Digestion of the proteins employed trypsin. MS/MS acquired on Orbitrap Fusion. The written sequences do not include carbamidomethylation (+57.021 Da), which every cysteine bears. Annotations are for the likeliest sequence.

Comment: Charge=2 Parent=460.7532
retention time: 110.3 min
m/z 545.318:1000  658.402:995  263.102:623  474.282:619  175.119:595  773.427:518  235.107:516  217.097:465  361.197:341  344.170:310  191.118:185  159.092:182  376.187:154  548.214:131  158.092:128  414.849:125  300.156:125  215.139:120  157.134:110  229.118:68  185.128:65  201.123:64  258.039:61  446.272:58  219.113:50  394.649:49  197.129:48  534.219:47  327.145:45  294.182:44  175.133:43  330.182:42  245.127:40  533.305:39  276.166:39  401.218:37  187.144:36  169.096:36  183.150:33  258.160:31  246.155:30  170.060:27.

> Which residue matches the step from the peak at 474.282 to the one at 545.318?
Here the gap is 71.036, a match for alanine (A) with its residue mass of 71.037.

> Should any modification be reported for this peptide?
Negative.

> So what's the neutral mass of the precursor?
Using (m/z − 1.00728) × 2, the mass is 919.492 Da.

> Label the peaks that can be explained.
y1 175.119, y2 361.197, y3 474.282, y4 545.318, y5 658.402, y6 773.427, b2 263.102, b3 376.187, y1-NH3 158.092, y2-NH3 344.170, a2 235.107, int. LA-CO 157.134, int. LA 185.128, int. DL-CO 201.123, int. DL 229.118, int. DLA 300.156, W immonium 159.092

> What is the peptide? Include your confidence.
FDLAIWR (very strong)

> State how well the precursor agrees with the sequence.
From the calculated m/z, 460.7531, an error of +0.3 ppm follows.

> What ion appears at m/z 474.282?
Peak at m/z 474.282, assigned y3: the last 3 residues (IWR), charge 1+.

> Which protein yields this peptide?
DNA-binding protein, excisionase family (SPO1792, Q5LSH6, Ruegeria pomeroyi), residues 239 to 245.

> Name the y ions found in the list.
y1, y2, y3, y4, y5 and y6.